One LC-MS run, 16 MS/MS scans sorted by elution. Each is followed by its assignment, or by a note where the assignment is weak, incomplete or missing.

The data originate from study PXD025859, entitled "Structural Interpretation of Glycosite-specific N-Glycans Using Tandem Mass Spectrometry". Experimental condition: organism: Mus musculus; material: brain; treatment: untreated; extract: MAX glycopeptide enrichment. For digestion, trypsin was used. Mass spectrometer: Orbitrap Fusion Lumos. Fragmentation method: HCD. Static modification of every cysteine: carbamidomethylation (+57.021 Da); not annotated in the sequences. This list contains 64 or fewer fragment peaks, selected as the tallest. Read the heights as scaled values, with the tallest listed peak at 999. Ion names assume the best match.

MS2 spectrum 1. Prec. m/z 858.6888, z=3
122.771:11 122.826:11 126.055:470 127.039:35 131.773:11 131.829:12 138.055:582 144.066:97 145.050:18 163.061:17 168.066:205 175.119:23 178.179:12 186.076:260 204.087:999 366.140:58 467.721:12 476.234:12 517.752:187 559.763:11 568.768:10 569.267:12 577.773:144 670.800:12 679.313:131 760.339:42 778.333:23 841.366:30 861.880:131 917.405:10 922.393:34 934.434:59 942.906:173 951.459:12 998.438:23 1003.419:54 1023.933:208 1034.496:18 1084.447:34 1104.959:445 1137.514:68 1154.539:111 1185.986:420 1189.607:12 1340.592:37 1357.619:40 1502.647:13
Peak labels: none
Sequence: unassigned
Observed mass: 2573.045 Da

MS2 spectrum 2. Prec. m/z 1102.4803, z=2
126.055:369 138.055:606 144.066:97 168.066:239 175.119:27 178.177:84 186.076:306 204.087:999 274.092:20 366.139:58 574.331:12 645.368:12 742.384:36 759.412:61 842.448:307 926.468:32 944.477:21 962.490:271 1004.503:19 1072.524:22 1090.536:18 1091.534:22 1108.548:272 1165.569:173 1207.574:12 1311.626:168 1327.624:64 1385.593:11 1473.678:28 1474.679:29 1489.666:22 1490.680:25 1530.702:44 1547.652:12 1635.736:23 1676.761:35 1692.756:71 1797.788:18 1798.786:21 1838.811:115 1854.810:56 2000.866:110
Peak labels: 138.055 [oxonium HexNAc fragment], 144.066 [oxonium HexNAc fragment], 168.066 [oxonium HexNAc-2H2O], 175.119 [y1], 186.076 [oxonium HexNAc-H2O], 204.087 [oxonium HexNAc], 366.139 [oxonium HexHexNAc], 574.331 [y5], 645.368 [y6], 759.412 [Y0], 962.490 [Y1], 1108.548 [Y1+Fuc], 1165.569 [Y2], 1311.626 [Y2+Fuc], 1327.624 [Y3], 1489.666 [Y4], 1490.680 [Y4 13C]
Sequence: N[Glycan:HexNAc4Hex3Fuc1]ASLQAR 0.90
Modified residues: an N-glycan of composition HexNAc4Hex3Fuc1 on N1; Formula: C86H146N16O50; Error: +3.9 ppm; Observed mass: 2202.946 Da

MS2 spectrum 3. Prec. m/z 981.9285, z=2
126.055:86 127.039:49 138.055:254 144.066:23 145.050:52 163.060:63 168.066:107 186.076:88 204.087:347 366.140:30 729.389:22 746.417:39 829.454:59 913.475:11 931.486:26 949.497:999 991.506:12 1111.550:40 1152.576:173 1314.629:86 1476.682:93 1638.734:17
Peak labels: none
Sequence: unidentified
Observed mass: 1961.842 Da

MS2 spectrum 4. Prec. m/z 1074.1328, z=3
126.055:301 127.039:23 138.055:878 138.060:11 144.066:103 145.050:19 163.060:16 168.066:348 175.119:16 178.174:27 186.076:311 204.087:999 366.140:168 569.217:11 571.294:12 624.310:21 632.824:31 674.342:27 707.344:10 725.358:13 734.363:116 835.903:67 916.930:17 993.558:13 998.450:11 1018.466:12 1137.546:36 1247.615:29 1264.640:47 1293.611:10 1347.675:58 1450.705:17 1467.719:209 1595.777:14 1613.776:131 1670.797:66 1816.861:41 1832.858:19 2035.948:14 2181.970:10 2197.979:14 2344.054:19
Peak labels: 138.055 [oxonium HexNAc fragment], 144.066 [oxonium HexNAc fragment], 168.066 [oxonium HexNAc-2H2O], 175.119 [y1], 186.076 [oxonium HexNAc-H2O], 204.087 [oxonium HexNAc], 366.140 [oxonium HexHexNAc], 571.294 [y5], 632.824 [Y0 2+], 734.363 [Y1 2+], 835.903 [Y2 2+], 916.930 [Y3 2+], 1264.640 [Y0], 1467.719 [Y1], 1613.776 [Y1+Fuc], 1670.797 [Y2], 1816.861 [Y2+Fuc], 1832.858 [Y3]
Sequence: SLLHNETSAHR with an N-glycan of about 1956 Da, composition not settled 0.90
Observed mass: 3219.377 Da

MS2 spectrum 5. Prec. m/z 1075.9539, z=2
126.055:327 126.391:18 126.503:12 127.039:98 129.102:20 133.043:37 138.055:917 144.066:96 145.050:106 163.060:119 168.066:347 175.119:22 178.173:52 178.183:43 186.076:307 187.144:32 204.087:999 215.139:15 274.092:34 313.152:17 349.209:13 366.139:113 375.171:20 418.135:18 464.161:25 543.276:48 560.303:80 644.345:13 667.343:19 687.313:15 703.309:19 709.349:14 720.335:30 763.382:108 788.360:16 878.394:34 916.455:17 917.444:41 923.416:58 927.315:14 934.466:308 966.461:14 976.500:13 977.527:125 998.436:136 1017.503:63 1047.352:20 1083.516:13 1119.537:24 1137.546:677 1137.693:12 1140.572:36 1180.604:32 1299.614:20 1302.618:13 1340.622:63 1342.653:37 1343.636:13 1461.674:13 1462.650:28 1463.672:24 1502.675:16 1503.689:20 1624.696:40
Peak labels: 129.102 [y1-H2O], 133.043 [immonium C(cam)], 138.055 [oxonium HexNAc fragment], 144.066 [oxonium HexNAc fragment], 168.066 [oxonium HexNAc-2H2O], 186.076 [oxonium HexNAc-H2O], 187.144 [a2], 204.087 [oxonium HexNAc], 215.139 [b2], 313.152 [int PNT], 349.209 [y3], 366.139 [oxonium HexHexNAc], 375.171 [b3], 543.276 [y5-NH3], 560.303 [y5], 687.313 [b6], 703.309 [y6-NH3], 720.335 [y6], 788.360 [b7], 934.466 [Y0], 1137.546 [Y1], 1340.622 [Y2], 1502.675 [Y3], 1503.689 [Y3 13C]
Sequence: TLCPN[Glycan:HexNAc2Hex5]TTK 0.90
Modified residues: an N-glycan of composition HexNAc2Hex5 on N5; Formula: C84H143N13O49S; Error: +5.3 ppm; Observed mass: 2149.893 Da

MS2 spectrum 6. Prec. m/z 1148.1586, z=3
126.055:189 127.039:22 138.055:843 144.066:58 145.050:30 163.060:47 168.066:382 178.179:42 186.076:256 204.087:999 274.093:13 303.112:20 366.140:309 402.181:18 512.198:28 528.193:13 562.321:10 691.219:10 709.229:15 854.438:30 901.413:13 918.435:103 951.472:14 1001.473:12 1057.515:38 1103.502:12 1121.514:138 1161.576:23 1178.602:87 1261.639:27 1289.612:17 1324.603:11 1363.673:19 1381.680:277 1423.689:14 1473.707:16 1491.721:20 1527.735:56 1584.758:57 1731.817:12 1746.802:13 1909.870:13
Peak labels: 138.055 [oxonium HexNAc fragment], 144.066 [oxonium HexNAc fragment], 168.066 [oxonium HexNAc-2H2O], 186.076 [oxonium HexNAc-H2O], 204.087 [oxonium HexNAc], 366.140 [oxonium HexHexNAc], 512.198 [oxonium HexHexNAcFuc], 528.193 [oxonium Hex2HexNAc], 562.321 [y5], 901.413 [b9-H2O], 951.472 [y9], 1178.602 [Y0], 1381.680 [Y1], 1527.735 [Y1+Fuc], 1584.758 [Y2], 1746.802 [Y3]
Sequence: LNSSSQTNSLK carrying about 2264 Da of N-glycan of unsettled composition 0.90
Observed mass: 3441.454 Da

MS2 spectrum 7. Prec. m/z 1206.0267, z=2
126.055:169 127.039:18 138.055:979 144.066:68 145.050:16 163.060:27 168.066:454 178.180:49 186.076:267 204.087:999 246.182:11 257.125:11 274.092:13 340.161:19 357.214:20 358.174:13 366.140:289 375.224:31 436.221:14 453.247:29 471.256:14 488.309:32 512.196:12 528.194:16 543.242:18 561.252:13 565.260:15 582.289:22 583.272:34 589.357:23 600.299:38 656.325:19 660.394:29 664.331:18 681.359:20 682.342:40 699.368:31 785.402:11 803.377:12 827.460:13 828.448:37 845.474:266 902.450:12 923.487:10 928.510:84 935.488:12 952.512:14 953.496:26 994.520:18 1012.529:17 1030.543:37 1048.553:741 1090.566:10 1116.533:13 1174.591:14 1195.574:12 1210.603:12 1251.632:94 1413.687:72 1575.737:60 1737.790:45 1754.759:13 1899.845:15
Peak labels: 138.055 [oxonium HexNAc fragment], 144.066 [oxonium HexNAc fragment], 168.066 [oxonium HexNAc-2H2O], 186.076 [oxonium HexNAc-H2O], 204.087 [oxonium HexNAc], 246.182 [y2], 257.125 [b3], 340.161 [b4-H2O], 357.214 [y3-H2O], 358.174 [b4], 366.140 [oxonium HexHexNAc], 375.224 [y3], 453.247 [b5-H2O], 471.256 [b5], 488.309 [y4], 512.196 [oxonium HexHexNAcFuc], 528.194 [oxonium Hex2HexNAc], 582.289 [b6-H2O], 583.272 [b6-NH3], 589.357 [y5], 600.299 [b6], 660.394 [y6], 681.359 [b7-H2O], 682.342 [b7-NH3], 699.368 [b7], 845.474 [Y0], 1048.553 [Y1], 1251.632 [Y2], 1413.687 [Y3], 1575.737 [Y4], 1737.790 [Y5]
Sequence: AN[Glycan:HexNAc3Hex5Fuc1]ATIEVK 0.90
Modified residues: an N-glycan of composition HexNAc3Hex5Fuc1 on N2; Formula: C96H163N13O57; Error: +5.5 ppm; Observed mass: 2410.039 Da

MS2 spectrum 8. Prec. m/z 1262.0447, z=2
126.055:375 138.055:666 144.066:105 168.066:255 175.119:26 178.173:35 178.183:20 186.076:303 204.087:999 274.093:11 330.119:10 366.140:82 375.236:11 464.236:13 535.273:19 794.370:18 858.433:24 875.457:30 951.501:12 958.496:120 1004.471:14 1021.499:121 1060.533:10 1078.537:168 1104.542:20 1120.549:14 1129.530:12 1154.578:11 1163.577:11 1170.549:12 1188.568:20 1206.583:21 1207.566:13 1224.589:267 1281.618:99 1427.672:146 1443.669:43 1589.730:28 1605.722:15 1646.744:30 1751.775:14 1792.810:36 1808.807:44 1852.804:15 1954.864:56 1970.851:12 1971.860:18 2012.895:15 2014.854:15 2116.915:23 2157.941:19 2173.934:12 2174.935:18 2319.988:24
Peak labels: 138.055 [oxonium HexNAc fragment], 144.066 [oxonium HexNAc fragment], 168.066 [oxonium HexNAc-2H2O], 186.076 [oxonium HexNAc-H2O], 204.087 [oxonium HexNAc], 366.140 [oxonium HexHexNAc], 464.236 [y4], 535.273 [y5], 794.370 [y7], 1021.499 [Y0], 1224.589 [Y1], 1427.672 [Y2], 1589.730 [Y3], 1751.775 [Y4]
Sequence: NICVATSEK, glycosylated (about 1502 Da of glycan, composition uncertain) 0.90
Observed mass: 2522.075 Da

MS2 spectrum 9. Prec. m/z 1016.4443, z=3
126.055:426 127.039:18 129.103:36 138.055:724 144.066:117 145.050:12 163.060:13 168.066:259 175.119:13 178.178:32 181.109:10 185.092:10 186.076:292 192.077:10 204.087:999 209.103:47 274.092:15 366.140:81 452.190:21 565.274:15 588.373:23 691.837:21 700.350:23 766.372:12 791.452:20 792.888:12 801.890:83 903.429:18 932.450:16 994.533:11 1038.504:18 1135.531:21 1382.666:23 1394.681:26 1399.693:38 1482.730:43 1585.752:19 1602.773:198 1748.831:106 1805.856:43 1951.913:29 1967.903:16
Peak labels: 138.055 [oxonium HexNAc fragment], 144.066 [oxonium HexNAc fragment], 168.066 [oxonium HexNAc-2H2O], 175.119 [y1], 181.109 [a2], 186.076 [oxonium HexNAc-H2O], 204.087 [oxonium HexNAc], 209.103 [b2], 366.140 [oxonium HexHexNAc], 452.190 [b4], 565.274 [b5], 700.350 [Y0 2+], 801.890 [Y1 2+], 903.429 [Y2 2+], 1399.693 [Y0], 1602.773 [Y1], 1748.831 [Y1+Fuc], 1805.856 [Y2], 1951.913 [Y2+Fuc], 1967.903 [Y3]
Sequence: AHNELGTN[Glycan:HexNAc5Hex3Fuc1]STSLR 0.90
Modified residues: an N-glycan of composition HexNAc5Hex3Fuc1 on N8; Formula: C120H199N25O66; Error: +4.2 ppm; Observed mass: 3046.311 Da

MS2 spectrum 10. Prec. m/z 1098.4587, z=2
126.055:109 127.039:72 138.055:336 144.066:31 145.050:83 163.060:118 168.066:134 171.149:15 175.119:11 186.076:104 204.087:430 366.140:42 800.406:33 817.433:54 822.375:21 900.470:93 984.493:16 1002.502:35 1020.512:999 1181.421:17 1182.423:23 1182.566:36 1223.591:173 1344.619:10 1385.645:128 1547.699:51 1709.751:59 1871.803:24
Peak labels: none
Sequence: no peptide assigned
Observed mass: 2194.903 Da

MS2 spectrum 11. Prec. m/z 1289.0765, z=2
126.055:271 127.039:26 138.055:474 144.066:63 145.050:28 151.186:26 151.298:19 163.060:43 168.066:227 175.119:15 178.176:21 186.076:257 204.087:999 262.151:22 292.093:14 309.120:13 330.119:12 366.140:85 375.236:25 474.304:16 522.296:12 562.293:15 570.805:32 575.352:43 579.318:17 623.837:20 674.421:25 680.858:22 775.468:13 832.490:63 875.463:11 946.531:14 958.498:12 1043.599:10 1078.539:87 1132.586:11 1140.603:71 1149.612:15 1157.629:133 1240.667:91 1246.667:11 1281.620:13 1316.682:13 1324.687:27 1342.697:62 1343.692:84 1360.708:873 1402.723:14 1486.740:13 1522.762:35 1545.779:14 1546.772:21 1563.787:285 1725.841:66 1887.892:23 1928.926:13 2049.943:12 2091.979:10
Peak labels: 138.055 [oxonium HexNAc fragment], 144.066 [oxonium HexNAc fragment], 168.066 [oxonium HexNAc-2H2O], 175.119 [y1], 186.076 [oxonium HexNAc-H2O], 204.087 [oxonium HexNAc], 262.151 [y2], 309.120 [b3-NH3], 366.140 [oxonium HexHexNAc], 375.236 [y3], 474.304 [y4], 522.296 [y10 2+], 575.352 [y5], 579.318 [Y0 2+], 674.421 [y6], 680.858 [Y1 2+], 775.468 [y7], 832.490 [y8], 946.531 [y9], 1157.629 [Y0], 1360.708 [Y1], 1563.787 [Y2], 1725.841 [Y3], 1887.892 [Y4], 2049.943 [Y5]
Sequence: NPN[Glycan:HexNAc3Hex5]GTVTVISR 0.90
Modified residues: an N-glycan of composition HexNAc3Hex5 on N3; Formula: C102H173N19O57; Error: +6.3 ppm; Observed mass: 2576.138 Da

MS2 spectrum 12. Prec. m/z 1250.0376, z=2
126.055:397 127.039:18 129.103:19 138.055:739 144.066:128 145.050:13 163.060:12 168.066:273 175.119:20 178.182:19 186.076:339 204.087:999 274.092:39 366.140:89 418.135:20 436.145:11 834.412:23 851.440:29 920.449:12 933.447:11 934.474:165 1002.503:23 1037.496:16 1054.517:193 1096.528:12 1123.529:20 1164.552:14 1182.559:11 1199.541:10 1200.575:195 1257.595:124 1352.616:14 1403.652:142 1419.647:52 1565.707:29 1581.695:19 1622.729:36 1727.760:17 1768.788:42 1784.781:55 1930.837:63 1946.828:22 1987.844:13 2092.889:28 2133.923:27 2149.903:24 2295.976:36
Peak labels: none
Sequence: none found
Observed mass: 2498.061 Da

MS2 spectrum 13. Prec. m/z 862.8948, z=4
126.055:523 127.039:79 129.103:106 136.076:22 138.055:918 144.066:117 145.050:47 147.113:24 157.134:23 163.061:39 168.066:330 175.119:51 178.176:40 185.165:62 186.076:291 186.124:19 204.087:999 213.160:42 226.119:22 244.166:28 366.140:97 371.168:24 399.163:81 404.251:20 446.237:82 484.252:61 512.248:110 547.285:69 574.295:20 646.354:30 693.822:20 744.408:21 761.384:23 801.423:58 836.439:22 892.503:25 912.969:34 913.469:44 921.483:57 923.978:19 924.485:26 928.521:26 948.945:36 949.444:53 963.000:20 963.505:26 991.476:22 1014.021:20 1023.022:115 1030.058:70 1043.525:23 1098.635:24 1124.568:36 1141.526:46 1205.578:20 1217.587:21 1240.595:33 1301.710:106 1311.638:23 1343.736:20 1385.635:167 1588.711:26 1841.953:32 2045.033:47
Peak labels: none
Sequence: not identified
Observed mass: 3447.550 Da

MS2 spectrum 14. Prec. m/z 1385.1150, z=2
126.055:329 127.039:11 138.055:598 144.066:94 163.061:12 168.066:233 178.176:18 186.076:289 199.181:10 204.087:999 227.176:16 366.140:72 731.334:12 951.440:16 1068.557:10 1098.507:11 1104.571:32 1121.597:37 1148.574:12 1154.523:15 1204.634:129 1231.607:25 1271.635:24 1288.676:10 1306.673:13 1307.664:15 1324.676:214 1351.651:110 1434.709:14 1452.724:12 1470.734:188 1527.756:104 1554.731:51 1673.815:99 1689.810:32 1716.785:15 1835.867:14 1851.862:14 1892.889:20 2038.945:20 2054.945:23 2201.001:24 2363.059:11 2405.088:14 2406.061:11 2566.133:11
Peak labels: none
Sequence: unidentified
Observed mass: 2768.215 Da

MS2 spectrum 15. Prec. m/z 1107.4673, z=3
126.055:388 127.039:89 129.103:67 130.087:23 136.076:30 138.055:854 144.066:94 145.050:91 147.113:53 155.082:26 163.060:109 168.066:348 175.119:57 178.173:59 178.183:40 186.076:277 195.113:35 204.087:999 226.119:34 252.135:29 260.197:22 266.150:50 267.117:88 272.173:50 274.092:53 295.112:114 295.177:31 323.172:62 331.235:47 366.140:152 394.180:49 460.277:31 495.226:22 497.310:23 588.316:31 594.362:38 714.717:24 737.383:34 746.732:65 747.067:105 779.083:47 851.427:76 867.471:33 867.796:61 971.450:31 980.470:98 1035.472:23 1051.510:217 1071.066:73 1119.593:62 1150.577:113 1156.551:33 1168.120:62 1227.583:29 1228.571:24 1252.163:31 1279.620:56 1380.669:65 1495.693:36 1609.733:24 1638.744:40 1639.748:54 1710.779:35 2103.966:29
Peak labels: none
Sequence: no confident match
Observed mass: 3319.380 Da

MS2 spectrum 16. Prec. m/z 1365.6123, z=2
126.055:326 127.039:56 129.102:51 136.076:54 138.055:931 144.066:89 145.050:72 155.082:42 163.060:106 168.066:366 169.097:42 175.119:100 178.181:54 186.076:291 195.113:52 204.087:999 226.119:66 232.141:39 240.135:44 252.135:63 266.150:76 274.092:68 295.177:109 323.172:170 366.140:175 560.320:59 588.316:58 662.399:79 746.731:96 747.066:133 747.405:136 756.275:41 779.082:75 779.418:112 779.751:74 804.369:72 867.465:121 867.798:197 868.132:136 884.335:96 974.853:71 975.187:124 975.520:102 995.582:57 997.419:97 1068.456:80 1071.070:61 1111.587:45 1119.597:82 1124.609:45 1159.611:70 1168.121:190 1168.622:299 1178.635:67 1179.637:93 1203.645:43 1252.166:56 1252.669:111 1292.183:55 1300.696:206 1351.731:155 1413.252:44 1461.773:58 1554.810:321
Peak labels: 129.102 [y1-H2O], 136.076 [immonium Y], 138.055 [oxonium HexNAc fragment], 144.066 [oxonium HexNAc fragment], 168.066 [oxonium HexNAc-2H2O], 186.076 [oxonium HexNAc-H2O], 204.087 [oxonium HexNAc], 366.140 [oxonium HexHexNAc], 747.405 [y6], 1124.609 [y9], 1351.731 [Y0], 1554.810 [Y1]
Sequence: IN[Glycan:HexNAc2Hex6]YTINIMELK 0.90
Modified residues: an N-glycan of composition HexNAc2Hex6 on N2; Formula: C113H188N16O58S; Error: +4.6 ppm; Observed mass: 2729.210 Da